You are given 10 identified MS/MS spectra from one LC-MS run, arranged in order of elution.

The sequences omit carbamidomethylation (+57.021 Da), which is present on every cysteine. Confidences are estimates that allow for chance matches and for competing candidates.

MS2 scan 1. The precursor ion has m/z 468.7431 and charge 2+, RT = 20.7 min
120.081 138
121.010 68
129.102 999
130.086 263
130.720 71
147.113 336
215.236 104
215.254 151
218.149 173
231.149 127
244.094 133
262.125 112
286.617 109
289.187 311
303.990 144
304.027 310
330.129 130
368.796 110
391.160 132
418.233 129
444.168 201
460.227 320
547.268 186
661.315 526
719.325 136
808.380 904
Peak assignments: 147.113 [y1 +K]; 218.149 [y2 +A]; 289.187 [y3 +A]; 418.233 [y4 +E]; 547.268 [y5 +E]; 661.315 [y6 +N]; 808.380 [y7 +F]; 719.325 [b6]; 129.102 [y1-H2O]; 130.086 [y1-NH3]; 460.227 [prec-NH3^2]; 244.094 [internal NE]; 330.129 [internal EEA]; 391.160 [internal FNE]; 120.081 [F immonium]
Top candidate: KFNEEAAK
Chance of being right: 99%

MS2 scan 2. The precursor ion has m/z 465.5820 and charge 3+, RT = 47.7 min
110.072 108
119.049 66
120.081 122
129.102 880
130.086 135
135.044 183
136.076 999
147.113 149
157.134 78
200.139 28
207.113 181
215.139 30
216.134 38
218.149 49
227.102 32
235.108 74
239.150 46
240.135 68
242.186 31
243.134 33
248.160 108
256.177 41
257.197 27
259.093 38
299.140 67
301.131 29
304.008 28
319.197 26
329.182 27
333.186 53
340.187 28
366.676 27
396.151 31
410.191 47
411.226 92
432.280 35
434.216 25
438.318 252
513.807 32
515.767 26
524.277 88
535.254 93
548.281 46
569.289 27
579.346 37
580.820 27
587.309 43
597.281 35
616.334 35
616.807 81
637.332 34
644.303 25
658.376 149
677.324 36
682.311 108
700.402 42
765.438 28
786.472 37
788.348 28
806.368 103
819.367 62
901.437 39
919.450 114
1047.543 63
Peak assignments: 147.113 [y1 +K]; 248.160 [y2 +T]; 411.226 [y3 +Y]; 548.281 [y4 +H]; 677.324 [y5 +E]; 806.368 [y6 +E]; 919.450 [y7 +I]; 1047.543 [y8 +K]; 524.277 [y8^2]; 580.820 [y9^2 +I]; 616.334 [y10^2 +A]; 235.108 [b2 +YA]; 129.102 [y1-H2O]; 130.086 [y1-NH3]; 901.437 [y7-H2O]; 515.767 [y8-NH3^2]; 700.402 [b6-H2O]; 207.113 [a2]; 215.139 [internal IE-CO]; 242.186 [internal IK]; 243.134 [internal IE]; 259.093 [internal EE]; 301.131 [internal HY]; 396.151 [internal EEH]; 110.072 [H immonium]; 136.076 [Y immonium]
Top candidate: YAIKIEEHYTK
Chance of being right: 99%

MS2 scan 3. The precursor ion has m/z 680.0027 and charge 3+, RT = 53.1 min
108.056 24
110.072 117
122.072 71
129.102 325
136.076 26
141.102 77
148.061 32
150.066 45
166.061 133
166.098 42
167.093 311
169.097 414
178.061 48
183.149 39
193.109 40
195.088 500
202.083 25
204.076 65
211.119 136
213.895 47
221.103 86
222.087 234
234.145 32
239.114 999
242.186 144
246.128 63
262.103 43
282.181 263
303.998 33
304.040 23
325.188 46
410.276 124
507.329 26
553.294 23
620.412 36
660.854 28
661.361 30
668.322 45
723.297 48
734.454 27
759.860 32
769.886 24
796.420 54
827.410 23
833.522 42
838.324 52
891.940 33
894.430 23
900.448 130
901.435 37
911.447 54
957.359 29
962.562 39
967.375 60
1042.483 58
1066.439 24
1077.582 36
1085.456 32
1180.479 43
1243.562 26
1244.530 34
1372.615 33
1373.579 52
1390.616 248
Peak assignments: 148.061 [y1 +E]; 262.103 [y2 +N]; 723.297 [y6]; 838.324 [y7 +D]; 967.375 [y8 +E]; 1066.439 [y9 +V]; 1180.479 [y10 +N]; 1390.616 [y12 +PL]; 759.860 [y13^2 +K]; 900.448 [y16^2 +PAL]; 239.114 [b2 +TH]; 1372.615 [y12-H2O]; 1373.579 [y12-NH3]; 891.940 [y16-NH3^2]; 221.103 [b2-H2O]; 211.119 [a2]; 282.181 [internal PAL]; 325.188 [internal PLN]; 410.276 [internal PALK]; 507.329 [internal PALKP]; 553.294 [internal PLNVE]; 620.412 [internal PALKPL]; 668.322 [internal PLNVED]; 110.072 [H immonium]
Top candidate: THPALKPLNVEDKDMSNE
Chance of being right: 99%

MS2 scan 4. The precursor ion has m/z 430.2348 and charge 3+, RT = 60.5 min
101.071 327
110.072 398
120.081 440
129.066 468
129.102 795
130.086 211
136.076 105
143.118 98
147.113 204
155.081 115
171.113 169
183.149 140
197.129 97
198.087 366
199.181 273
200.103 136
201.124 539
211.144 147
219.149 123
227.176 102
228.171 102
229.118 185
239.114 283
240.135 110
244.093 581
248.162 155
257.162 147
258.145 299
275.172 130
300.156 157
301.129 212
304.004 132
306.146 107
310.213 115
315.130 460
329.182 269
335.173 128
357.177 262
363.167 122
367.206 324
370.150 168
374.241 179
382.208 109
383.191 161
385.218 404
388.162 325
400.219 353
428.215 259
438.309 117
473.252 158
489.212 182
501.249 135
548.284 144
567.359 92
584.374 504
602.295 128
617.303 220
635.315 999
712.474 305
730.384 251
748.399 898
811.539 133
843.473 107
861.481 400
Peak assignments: 147.113 [y1 +K]; 248.162 [y2 +T]; 385.218 [y3 +H]; 548.284 [y4 +Y]; 635.315 [y5 +S]; 748.399 [y6 +I]; 861.481 [y7 +I]; 129.066 [b2 +AG]; 200.103 [b3 +A]; 315.130 [b4 +D]; 428.215 [b5 +I]; 129.102 [y1-H2O]; 130.086 [y1-NH3]; 367.206 [y3-H2O]; 617.303 [y5-H2O]; 730.384 [y6-H2O]; 843.473 [y7-H2O]; 101.071 [a2]; 400.219 [a5]; 244.093 [internal GAD]; 300.156 [internal ADI]; 357.177 [internal GADI]; 370.150 [internal SYH-H2O]; 388.162 [internal SYH]; 489.212 [internal SYHT]; 501.249 [internal ISYH]; 110.072 [H immonium]; 136.076 [Y immonium]
Top candidate: AGADIIISYHTK
Chance of being right: 99%
Another precursor seems to contribute: LGSAFVKPIVQK (3+), giving 171.113 [b2]; 258.145 [b3]; 275.172 [y2]; 329.182 [b4]; 374.241 [y3]; 584.374 [y5]; 712.474 [y6]; 811.539 [y7]

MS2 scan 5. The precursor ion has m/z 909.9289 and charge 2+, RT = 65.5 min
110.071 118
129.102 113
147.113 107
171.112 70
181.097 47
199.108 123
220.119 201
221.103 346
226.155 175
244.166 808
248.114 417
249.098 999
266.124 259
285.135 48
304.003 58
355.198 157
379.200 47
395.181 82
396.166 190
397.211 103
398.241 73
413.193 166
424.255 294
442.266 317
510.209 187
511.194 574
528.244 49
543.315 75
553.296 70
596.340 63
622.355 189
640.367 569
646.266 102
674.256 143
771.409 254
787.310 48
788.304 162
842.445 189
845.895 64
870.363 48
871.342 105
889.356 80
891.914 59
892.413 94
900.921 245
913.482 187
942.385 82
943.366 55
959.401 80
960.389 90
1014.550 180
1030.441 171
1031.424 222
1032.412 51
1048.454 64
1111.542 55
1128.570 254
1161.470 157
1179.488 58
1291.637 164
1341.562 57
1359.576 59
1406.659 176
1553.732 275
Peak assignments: 147.113 [y1 +K]; 244.166 [y2 +P]; 442.266 [y4 +PT]; 543.315 [y5 +T]; 640.367 [y6 +P]; 771.409 [y7 +M]; 842.445 [y8 +A]; 913.482 [y9 +A]; 1128.570 [y11 +NT]; 1291.637 [y12 +Y]; 1406.659 [y13 +D]; 1553.732 [y14 +F]; 845.895 [y15^2 +H]; 266.124 [b2 +QH]; 413.193 [b3 +F]; 1048.454 [b9]; 1179.488 [b10 +M]; 129.102 [y1-H2O]; 226.155 [y2-H2O]; 424.255 [y4-H2O]; 622.355 [y6-H2O]; 1111.542 [y11-NH3]; 248.114 [b2-H2O]; 249.098 [b2-NH3]; 395.181 [b3-H2O]; 396.166 [b3-NH3]; 510.209 [b4-H2O]; 511.194 [b4-NH3]; 674.256 [b5-NH3]; 787.310 [b6-H2O]; 788.304 [b6-NH3]; 889.356 [b7-NH3]; 959.401 [b8-H2O]; 960.389 [b8-NH3]; 1030.441 [b9-H2O]; 1031.424 [b9-NH3]; 1161.470 [b10-H2O]; 1359.576 [b12-H2O]; 900.921 [prec-H2O^2]; 171.112 [internal PT-CO]; 181.097 [internal PT-H2O]; 199.108 [internal PT]; 285.135 [internal HF]; 397.211 [internal PTPT]; 110.071 [H immonium]
Top candidate: QHFDYNTAAMPTPTPK
Chance of being right: 99%

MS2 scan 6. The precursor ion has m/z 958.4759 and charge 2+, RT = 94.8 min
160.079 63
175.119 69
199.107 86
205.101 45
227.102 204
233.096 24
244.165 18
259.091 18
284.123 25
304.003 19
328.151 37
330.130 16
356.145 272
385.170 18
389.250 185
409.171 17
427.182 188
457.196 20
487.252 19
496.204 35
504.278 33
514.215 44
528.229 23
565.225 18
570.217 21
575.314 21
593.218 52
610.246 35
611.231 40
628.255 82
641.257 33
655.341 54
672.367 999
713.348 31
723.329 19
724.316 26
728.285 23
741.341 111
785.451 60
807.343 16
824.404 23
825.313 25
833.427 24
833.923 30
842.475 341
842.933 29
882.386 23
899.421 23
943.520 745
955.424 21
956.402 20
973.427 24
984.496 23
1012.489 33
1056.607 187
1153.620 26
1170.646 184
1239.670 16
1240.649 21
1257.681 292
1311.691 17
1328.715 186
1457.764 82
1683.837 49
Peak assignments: 175.119 [y1 +R]; 389.250 [y3 +TI]; 504.278 [y4 +D]; 575.314 [y5 +A]; 672.367 [y6 +P]; 785.451 [y7 +I]; 842.475 [y8 +G]; 943.520 [y9 +T]; 1056.607 [y10 +I]; 1170.646 [y11 +N]; 1257.681 [y12 +S]; 1328.715 [y13 +A]; 1457.764 [y14 +E]; 233.096 [b2 +MT]; 973.427 [b9]; 487.252 [y4-NH3]; 655.341 [y6-NH3]; 1153.620 [y11-NH3]; 1239.670 [y12-H2O]; 1240.649 [y12-NH3]; 1311.691 [y13-NH3]; 833.427 [y16-H2O^2]; 833.923 [y16-NH3^2]; 570.217 [b5-H2O]; 641.257 [b6-H2O]; 728.285 [b7-H2O]; 955.424 [b9-H2O]; 956.402 [b9-NH3]; 205.101 [a2]; 199.107 [internal TP]; 227.102 [internal PE]; 259.091 [internal EE]; 284.123 [internal PAD]; 328.151 [internal TPE]; 330.130 [internal EEA]; 356.145 [internal PEE]; 385.170 [internal PADT]; 427.182 [internal PEEA]; 457.196 [internal TPEE]; 514.215 [internal PEEAS]; 628.255 [internal PEEASN]
Top candidate: MTPEEASNITGIPADTIR
Chance of being right: 99%

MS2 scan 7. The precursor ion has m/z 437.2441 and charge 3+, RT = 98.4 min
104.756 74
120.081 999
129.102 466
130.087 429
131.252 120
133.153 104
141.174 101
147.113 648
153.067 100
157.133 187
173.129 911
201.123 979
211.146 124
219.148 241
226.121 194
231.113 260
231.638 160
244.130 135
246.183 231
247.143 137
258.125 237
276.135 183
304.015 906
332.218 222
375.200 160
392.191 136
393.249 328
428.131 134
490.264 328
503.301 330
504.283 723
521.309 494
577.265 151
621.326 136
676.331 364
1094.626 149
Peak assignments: 147.113 [y1 +K]; 246.183 [y2 +V]; 393.249 [y3 +F]; 521.309 [y4 +Q]; 244.130 [b2 +DK]; 490.264 [b4 +FV]; 676.331 [b6 +DA]; 129.102 [y1-H2O]; 130.087 [y1-NH3]; 503.301 [y4-H2O]; 504.283 [y4-NH3]; 226.121 [b2-H2O]; 219.148 [internal FV-CO]; 247.143 [internal FV]; 276.135 [internal QF]; 375.200 [internal QFV]; 120.081 [F immonium]
Top candidate: DKFVDALQFVK
Chance of being right: 99%

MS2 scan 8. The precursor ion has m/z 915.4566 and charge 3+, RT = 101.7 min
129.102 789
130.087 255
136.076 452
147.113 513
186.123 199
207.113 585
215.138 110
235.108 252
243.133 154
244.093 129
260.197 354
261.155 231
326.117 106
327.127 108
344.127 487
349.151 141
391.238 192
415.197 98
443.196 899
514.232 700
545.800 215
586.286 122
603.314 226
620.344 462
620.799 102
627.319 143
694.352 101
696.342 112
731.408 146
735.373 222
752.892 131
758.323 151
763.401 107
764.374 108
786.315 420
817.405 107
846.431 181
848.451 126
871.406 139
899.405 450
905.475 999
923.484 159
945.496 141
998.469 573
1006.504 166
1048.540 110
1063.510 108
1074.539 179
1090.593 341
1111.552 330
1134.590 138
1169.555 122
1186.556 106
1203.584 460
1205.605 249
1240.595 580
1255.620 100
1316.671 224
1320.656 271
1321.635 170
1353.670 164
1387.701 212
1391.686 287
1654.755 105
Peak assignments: 147.113 [y1 +K]; 260.197 [y2 +L]; 391.238 [y3 +M]; 620.344 [y5 +TQ]; 735.373 [y6 +D]; 848.451 [y7 +L]; 905.475 [y8 +G]; 1090.593 [y10 +GK]; 545.800 [y10^2]; 1205.605 [y11 +D]; 603.314 [y11^2]; 1320.656 [y12 +D]; 1391.686 [y13 +A]; 696.342 [y13^2]; 752.892 [y14^2 +I]; 817.405 [y15^2 +E]; 923.484 [y17^2 +VI]; 1255.620 [y23^2]; 235.108 [b2 +AY]; 349.151 [b3 +N]; 786.315 [b7]; 899.405 [b8 +I]; 998.469 [b9 +V]; 1111.552 [b10 +I]; 1240.595 [b11 +E]; 620.799 [b11^2]; 1353.670 [b12 +I]; 1654.755 [b15 +ADD]; 129.102 [y1-H2O]; 130.087 [y1-NH3]; 207.113 [a2]; 758.323 [a7]; 871.406 [a8]; 186.123 [internal GK]; 215.138 [internal IE-CO]; 243.133 [internal IE]; 244.093 [internal NE]; 136.076 [Y immonium]
Top candidate: AYNEGNHIVIEIADDGKGLDTQMLK
Chance of being right: 99%

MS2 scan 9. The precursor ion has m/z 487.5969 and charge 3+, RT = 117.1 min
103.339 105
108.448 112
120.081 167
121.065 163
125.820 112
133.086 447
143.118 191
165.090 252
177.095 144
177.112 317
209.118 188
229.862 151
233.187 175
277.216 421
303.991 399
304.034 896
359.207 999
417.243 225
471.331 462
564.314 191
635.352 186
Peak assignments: 417.243 [y3 +LER]; 564.314 [y4 +F]; 635.352 [y5 +A]; 143.118 [a2]; 120.081 [F immonium]
Top candidate: GLLQGIDEAFLER
Chance of being right: 90%

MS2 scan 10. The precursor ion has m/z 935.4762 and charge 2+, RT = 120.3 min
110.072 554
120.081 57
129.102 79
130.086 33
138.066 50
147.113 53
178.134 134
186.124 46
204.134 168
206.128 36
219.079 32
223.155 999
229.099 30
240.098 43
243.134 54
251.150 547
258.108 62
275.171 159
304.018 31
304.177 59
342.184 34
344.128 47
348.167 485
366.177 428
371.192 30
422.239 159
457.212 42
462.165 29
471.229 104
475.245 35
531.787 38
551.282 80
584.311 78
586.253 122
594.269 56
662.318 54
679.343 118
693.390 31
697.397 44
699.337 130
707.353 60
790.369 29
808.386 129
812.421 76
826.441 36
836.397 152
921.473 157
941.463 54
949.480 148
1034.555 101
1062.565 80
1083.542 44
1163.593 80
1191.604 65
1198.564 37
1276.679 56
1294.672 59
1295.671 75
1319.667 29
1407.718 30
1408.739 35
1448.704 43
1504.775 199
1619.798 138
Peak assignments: 147.113 [y1 +K]; 204.134 [y2 +G]; 275.171 [y3 +A]; 422.239 [y4 +F]; 551.282 [y5 +E]; 679.343 [y6 +Q]; 808.386 [y7 +E]; 921.473 [y8 +L]; 1034.555 [y9 +I]; 1163.593 [y10 +E]; 1276.679 [y11 +L]; 1407.718 [y12 +M]; 1504.775 [y13 +P]; 1619.798 [y14 +D]; 251.150 [b2 +HI]; 366.177 [b3 +D]; 594.269 [b5 +PM]; 707.353 [b6 +L]; 836.397 [b7 +E]; 949.480 [b8 +I]; 475.245 [b8^2]; 1062.565 [b9 +L]; 531.787 [b9^2]; 1191.604 [b10 +E]; 1319.667 [b11 +Q]; 1448.704 [b12 +E]; 129.102 [y1-H2O]; 130.086 [y1-NH3]; 186.124 [y2-H2O]; 662.318 [y6-NH3]; 790.369 [y7-H2O]; 348.167 [b3-H2O]; 223.155 [a2]; 229.099 [internal PM]; 240.098 [internal EQ-H2O]; 243.134 [internal LE]; 258.108 [internal EQ]; 342.184 [internal PML]; 344.128 [internal DPM]; 371.192 [internal LEQ]; 457.212 [internal IDPM]; 471.229 [internal PMLE]; 584.311 [internal PMLEI]; 697.397 [internal PMLEIL]; 110.072 [H immonium]; 120.081 [F immonium]
Top candidate: HIDPMLEILEQEFAGK
Chance of being right: 99%

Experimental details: The origin of the sample is Helicobacter cinaedi CCUG 18818 = ATCC BAA-847. Proteome of Helicobacter cinaedi strain BAA-847 was profiled under standard culture conditions and after 24 h infection of M1-type macrophages derived from donor blood, to find proteins linked to pathogenicity and foam cell formation. The proteins underwent trypsin digestion. Run on Q Exactive HF.